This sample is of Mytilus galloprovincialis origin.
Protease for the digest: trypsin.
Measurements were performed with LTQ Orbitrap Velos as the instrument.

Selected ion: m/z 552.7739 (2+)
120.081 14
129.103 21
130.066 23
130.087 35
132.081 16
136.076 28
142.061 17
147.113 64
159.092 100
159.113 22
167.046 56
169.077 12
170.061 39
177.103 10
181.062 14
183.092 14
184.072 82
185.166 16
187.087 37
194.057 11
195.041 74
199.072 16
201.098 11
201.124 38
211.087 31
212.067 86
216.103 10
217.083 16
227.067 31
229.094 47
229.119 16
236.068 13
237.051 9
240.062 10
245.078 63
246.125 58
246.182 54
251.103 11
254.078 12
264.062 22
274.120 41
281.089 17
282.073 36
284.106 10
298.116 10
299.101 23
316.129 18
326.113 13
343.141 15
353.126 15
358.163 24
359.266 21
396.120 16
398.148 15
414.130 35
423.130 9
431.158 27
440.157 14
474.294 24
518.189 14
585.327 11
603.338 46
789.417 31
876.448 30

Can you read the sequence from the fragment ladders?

A neutral mass of 1103.533 Da follows from the precursor at m/z 552.7739 with charge 2+.

Stepping through the y ions from the C-terminus, beginning from water plus a proton (19.018):
y1 147.113: +128.095 = K
y2 246.182: +99.069 = V
y3 359.266: +113.084 = L/I
y4 474.294: +115.028 = D
y5 603.338: +129.044 = E
y6 789.417: +186.079 = W
y7 876.448: +87.031 = S
Last y -> MH+ (whole peptide): 228.09 = a gap that fits D + L/I, or E + V, or M + P, or N + N (order open)

Start at 1.007 (a proton) and follow the b series from the N-terminus:
b2 229.094: +228.087 = a gap that fits M + P, or N + N (order open)
b3 316.129: +87.035 = S

Putting the steps together: (228.087 Da)SWEDLVK. This is not a full sequence. Read L as L or I.

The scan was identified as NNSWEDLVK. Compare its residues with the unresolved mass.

Gap 228.087 -> NN (228.086)
The peptide's calculated mass is 1103.525 Da.

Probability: 99%
Annotation: 159.092 (W immonium); 212.067 (b2-NH3); 147.113 (y1); 246.182 (y2); 229.094 (b2); 603.338 (y5); 130.087 (y1-NH3); 789.417 (y6); 876.448 (y7); 431.158 (int. WED); 474.294 (y4); 358.163 (int. EDL); 299.101 (b3-NH3); 359.266 (y3); 129.103 (y1-H2O); 316.129 (b3); 518.189 (int. SWED); 585.327 (y5-H2O); 201.098 (a2); 298.116 (b3-H2O)